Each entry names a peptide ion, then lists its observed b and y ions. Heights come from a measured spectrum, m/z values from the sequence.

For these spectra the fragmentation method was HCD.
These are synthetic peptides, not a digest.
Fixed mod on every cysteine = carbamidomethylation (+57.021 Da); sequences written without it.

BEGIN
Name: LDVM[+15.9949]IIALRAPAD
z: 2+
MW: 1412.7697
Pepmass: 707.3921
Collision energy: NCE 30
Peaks
- 134.045 5 = y1
- 229.118 16 = b2
- 302.135 20 = y3
- 328.187 22 = b3
- 373.172 11 = y4
- 475.222 52 = b4
- 529.273 30 = y5
- 543.802 6 = y10++
- 588.306 24 = b5
- 593.337 3 = y11++
- 642.357 29 = y6
- 701.390 4 = b6
- 713.394 79 = y7
- 772.427 4 = b7
- 826.478 100 = y8
- 939.562 50 = y9
- 1041.613 6 = b9
- 1086.598 18 = y10
- 1112.650 9 = b10
- 1300.693 3 = y12
END

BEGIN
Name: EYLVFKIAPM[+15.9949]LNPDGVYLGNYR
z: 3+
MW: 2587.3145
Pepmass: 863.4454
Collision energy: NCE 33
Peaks
- 175.119 14 = y1
- 293.113 24 = b2
- 406.197 24 = b3
- 505.266 8 = b4
- 509.247 21 = y4
- 577.285 9 = y10++
- 622.331 17 = y5
- 785.394 42 = y6
- 893.513 8 = b7
- 941.484 51 = y8
- 964.550 14 = b8
- 1056.511 20 = y9
- 1153.564 100 = y10
- 1267.607 6 = y11
- 1380.691 6 = y12
END

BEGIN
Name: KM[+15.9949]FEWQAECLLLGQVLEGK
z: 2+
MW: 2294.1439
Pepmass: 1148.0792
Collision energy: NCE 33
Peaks
- 147.113 11 = y1
- 204.134 53 = y2
- 276.138 10 = b2
- 333.177 51 = y3
- 446.261 71 = y4
- 545.329 37 = y5
- 552.249 7 = b4
- 673.388 10 = y6
- 726.836 11 = b11++
- 730.409 100 = y7
- 738.328 10 = b5
- 843.493 69 = y8
- 866.387 20 = b6
- 937.424 13 = b7
- 956.578 26 = y9
- 1069.662 13 = y10
- 1229.692 24 = y11
- 1339.581 7 = b10
- 1358.735 11 = y12
- 1429.772 24 = y13
- 1557.830 13 = y14
END

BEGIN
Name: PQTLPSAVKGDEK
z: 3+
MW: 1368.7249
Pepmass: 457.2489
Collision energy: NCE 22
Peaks
- 147.113 4 = y1
- 226.119 17 = b2
- 276.155 44 = y2
- 288.653 1 = y5++
- 327.166 4 = b3
- 338.187 3 = y6++
- 440.250 6 = b4
- 448.204 6 = y4
- 465.748 22 = y9++
- 522.290 5 = y10++
- 547.796 100 = b11++
- 572.814 31 = y11++
- 576.299 6 = y5
- 612.317 5 = b12++
- 636.843 12 = y12++
- 675.367 3 = y6
- 695.372 5 = b7
- 794.441 4 = b8
- 930.489 8 = y9
END

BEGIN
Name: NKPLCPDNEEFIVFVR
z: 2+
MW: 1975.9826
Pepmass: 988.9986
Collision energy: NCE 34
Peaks
- 175.119 13 = y1
- 243.145 9 = b2
- 274.187 4 = y2
- 340.198 3 = b3
- 421.256 15 = y3
- 453.282 4 = b4
- 520.324 12 = y4
- 613.313 5 = b5
- 633.408 7 = y5
- 682.846 6 = y11++
- 762.861 13 = y12++
- 780.477 14 = y6
- 867.930 13 = y14++
- 909.519 15 = y7
- 931.977 4 = y15++
- 1038.562 9 = y8
- 1152.605 26 = y9
- 1267.632 7 = y10
- 1364.684 100 = y11
- 1524.715 20 = y12
- 1637.799 9 = y13
- 1734.852 27 = y14
END

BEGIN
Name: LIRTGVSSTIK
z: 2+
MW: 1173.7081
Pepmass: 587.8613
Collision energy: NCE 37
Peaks
- 147.113 100 = y1
- 227.175 5 = b2
- 260.197 41 = y2
- 320.711 4 = b6++
- 361.245 5 = y3
- 364.227 6 = b7++
- 383.277 11 = b3
- 448.277 4 = y4
- 458.267 2 = b9++
- 474.777 2 = y9++
- 484.324 2 = b4
- 535.309 6 = y5
- 541.346 6 = b5
- 640.414 22 = b6
- 691.398 3 = y7
- 727.446 26 = b7
- 792.446 6 = y8
- 814.478 33 = b8
- 915.526 85 = b9
- 948.547 4 = y9
- 1028.610 22 = b10
END

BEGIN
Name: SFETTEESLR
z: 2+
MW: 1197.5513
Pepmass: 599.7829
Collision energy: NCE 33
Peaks
- 175.119 21 = y1
- 235.108 49 = b2
- 288.203 4 = y2
- 364.150 10 = b3
- 375.235 18 = y3
- 504.278 26 = y4
- 633.320 35 = y5
- 734.368 54 = y6
- 835.416 94 = y7
- 964.458 100 = y8
END

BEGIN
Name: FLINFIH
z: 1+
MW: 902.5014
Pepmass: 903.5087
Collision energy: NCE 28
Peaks
- 156.077 59 = y1
- 261.160 33 = b2
- 269.161 38 = y2
- 374.244 17 = b3
- 416.229 27 = y3
- 488.287 33 = b4
- 530.272 35 = y4
- 635.355 100 = b5
- 643.356 25 = y5
- 748.439 27 = b6
END

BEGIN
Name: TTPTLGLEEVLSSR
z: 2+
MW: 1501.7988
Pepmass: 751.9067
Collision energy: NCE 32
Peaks
- 203.103 13 = b2
- 262.151 5 = y2
- 300.155 2 = b3
- 349.183 14 = y3
- 401.203 3 = b4
- 462.267 13 = y4
- 514.287 2 = b5
- 551.809 3 = y10++
- 561.336 15 = y5
- 602.333 2 = y11++
- 650.859 88 = y12++
- 690.378 23 = y6
- 701.383 2 = y13++
- 819.421 44 = y7
- 932.505 21 = y8
- 989.526 100 = y9
- 1102.610 48 = y10
- 1203.658 24 = y11
- 1300.711 35 = y12
END

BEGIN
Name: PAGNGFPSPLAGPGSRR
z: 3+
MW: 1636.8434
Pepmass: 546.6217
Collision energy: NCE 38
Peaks
- 169.097 35 = b2
- 175.119 34 = y1
- 226.119 24 = b3
- 286.667 4 = y5++
- 315.178 6 = y6++
- 331.220 2 = y2
- 340.162 6 = b4
- 350.696 5 = y7++
- 397.183 4 = b5
- 407.238 2 = y8++
- 455.764 46 = y9++
- 475.274 2 = y4
- 544.251 9 = b6
- 547.807 100 = y11++
- 572.326 7 = y5
- 621.341 15 = y12++
- 629.348 14 = y6
- 649.852 25 = y13++
- 700.385 12 = y7
- 706.873 10 = y14++
- 728.336 3 = b8
- 735.384 66 = y15++
- 770.903 70 = y16++
- 813.469 4 = y8
- 910.522 10 = y9
- 997.554 4 = y10
- 1094.607 14 = y11
END

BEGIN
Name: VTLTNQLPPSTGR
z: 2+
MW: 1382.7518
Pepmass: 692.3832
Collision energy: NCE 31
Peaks
- 175.119 7 = y1
- 201.123 100 = b2
- 232.140 7 = y2
- 307.666 1 = y6++
- 314.207 37 = b3
- 333.188 1 = y3
- 415.255 2 = b4
- 420.220 24 = y4
- 517.273 24 = y5
- 529.298 1 = b5
- 535.783 17 = y10++
- 592.325 3 = y11++
- 614.326 100 = y6
- 657.357 4 = b6
- 727.410 28 = y7
- 770.441 4 = b7
- 855.468 33 = y8
- 964.546 99 = b9
- 969.511 12 = y9
- 1070.559 43 = y10
- 1183.643 3 = y11
END

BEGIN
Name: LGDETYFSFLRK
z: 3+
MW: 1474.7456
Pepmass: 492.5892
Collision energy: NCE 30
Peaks
- 147.113 2 = y1
- 171.113 9 = b2
- 282.187 2 = y4++
- 286.140 5 = b3
- 303.214 6 = y2
- 325.703 4 = y5++
- 399.237 7 = y6++
- 415.182 2 = b4
- 416.298 8 = y3
- 480.769 11 = y7++
- 516.230 2 = b5
- 531.293 20 = y8++
- 563.366 17 = y4
- 595.814 15 = y9++
- 650.398 58 = y5
- 653.327 25 = y10++
- 679.293 2 = b6
- 681.838 100 = y11++
- 797.467 65 = y6
- 960.530 34 = y7
- 1061.578 14 = y8
- 1190.620 2 = y9
END

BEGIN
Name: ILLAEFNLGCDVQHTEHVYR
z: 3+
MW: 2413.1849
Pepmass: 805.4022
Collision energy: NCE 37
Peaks
- 175.119 33 = y1
- 227.175 100 = b2
- 338.182 21 = y2
- 340.259 15 = b3
- 411.297 2 = b4
- 437.251 16 = y3
- 471.233 6 = y7++
- 574.310 40 = y4
- 584.797 6 = y9++
- 642.310 4 = y10++
- 703.352 15 = y5
- 722.325 7 = y11++
- 750.836 22 = y12++
- 804.400 38 = y6
- 805.903 2 = b14++
- 807.378 16 = y13++
- 864.400 10 = y14++
- 914.535 2 = b8
- 937.934 10 = y15++
- 941.459 46 = y7
- 1002.455 5 = y16++
- 1037.974 7 = y17++
- 1069.517 28 = y8
- 1094.516 3 = y18++
- 1131.587 2 = b10
- 1168.586 19 = y9
- 1283.613 13 = y10
- 1443.643 9 = y11
- 1500.665 29 = y12
- 1613.749 6 = y13
- 1727.792 2 = y14
END